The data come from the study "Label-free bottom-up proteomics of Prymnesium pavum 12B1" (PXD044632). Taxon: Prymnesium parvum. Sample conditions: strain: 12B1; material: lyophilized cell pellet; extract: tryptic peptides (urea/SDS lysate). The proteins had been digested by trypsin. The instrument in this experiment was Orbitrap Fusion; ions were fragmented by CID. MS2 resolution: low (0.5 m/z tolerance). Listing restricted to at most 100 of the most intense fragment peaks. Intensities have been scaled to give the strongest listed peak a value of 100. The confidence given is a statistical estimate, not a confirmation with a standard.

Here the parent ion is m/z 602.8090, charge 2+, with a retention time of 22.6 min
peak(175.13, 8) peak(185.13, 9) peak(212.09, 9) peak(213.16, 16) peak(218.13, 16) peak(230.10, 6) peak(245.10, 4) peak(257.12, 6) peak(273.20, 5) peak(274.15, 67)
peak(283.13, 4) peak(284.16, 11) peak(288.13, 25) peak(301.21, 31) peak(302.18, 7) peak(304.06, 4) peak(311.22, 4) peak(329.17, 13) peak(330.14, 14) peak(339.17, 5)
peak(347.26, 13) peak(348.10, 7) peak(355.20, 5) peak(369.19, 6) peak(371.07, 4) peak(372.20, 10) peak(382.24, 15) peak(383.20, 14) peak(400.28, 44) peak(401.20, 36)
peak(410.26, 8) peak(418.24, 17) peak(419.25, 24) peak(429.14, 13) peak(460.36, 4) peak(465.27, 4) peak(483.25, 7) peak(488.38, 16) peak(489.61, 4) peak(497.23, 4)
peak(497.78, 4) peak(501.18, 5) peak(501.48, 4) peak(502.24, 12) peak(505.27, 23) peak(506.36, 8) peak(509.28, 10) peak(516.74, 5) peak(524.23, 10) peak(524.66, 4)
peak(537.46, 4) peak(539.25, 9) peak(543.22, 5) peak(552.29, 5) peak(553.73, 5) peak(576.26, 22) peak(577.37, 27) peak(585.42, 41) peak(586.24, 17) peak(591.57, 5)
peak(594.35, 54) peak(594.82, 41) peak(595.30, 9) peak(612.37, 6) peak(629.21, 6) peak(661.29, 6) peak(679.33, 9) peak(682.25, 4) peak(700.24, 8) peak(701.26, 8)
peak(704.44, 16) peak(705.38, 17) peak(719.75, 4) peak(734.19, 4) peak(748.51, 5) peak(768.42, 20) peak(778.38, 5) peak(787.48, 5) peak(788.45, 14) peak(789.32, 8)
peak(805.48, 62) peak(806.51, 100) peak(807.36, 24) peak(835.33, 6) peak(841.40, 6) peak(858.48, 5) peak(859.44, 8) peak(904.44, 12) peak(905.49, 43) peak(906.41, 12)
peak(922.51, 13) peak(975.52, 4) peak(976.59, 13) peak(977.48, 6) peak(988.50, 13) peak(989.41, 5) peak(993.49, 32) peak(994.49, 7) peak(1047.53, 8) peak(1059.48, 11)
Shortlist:
  ASAAVTQASAEAK, probability 0.99
Chemical formula: C49H85N15O20
Theoretical neutral mass: 1203.6095 Da
Precursor error: -5.0 ppm
Explained intensity: 27%
Peak labels: 218.13 y2 +AK, 347.26 y3 +E, 418.24 y4 +A, 505.27 y5 +S, 576.26 y6 +A, 704.44 y7 +Q, 805.48 y8 +T, 904.44 y9 +V, 975.52 y10 +A, 230.10 b3 +ASA, 301.21 b4 +A, 400.28 b5 +V, 858.48 b10, 329.17 y3-18, 788.45 y8-17, 212.09 b3-18, 283.13 b4-18, 382.24 b5-18, 483.25 b6-18, 612.37 b7-17, 841.40 b10-17, 273.20 a4, 372.20 a5, 506.36 y5 13C, 789.32 y8-17 13C